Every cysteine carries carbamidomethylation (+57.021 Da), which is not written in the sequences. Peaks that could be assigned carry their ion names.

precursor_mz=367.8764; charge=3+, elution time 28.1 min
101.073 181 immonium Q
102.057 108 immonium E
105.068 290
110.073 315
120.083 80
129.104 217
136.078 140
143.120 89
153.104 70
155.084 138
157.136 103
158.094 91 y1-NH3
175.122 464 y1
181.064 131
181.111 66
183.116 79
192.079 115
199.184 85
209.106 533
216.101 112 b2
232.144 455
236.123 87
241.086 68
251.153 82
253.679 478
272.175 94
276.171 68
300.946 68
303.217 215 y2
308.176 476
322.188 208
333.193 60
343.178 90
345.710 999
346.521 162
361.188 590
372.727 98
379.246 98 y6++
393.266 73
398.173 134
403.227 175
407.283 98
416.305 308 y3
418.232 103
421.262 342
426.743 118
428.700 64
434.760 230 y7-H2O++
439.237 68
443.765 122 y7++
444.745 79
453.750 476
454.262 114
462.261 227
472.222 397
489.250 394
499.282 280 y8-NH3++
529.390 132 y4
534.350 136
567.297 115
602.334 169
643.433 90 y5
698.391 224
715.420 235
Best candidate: SQENNLLKR
How sure: 99%
Modified residues: none
Theoretical neutral mass: 1100.5938 Da
Backbone bonds with an ion: 7 of 8
Protein: Aspartokinase (CKN69_05735, A0A7Z8G5H6)
Residues the ladder does not order: S1-Q2

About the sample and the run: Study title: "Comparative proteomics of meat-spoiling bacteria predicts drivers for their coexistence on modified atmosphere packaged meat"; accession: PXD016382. Experimental condition: material: bacterial cells; medium: meat simulation medium; time: exponential growth phase. Digestion: trypsin. MS/MS on Q Exactive HF-X, fragmentation by HCD.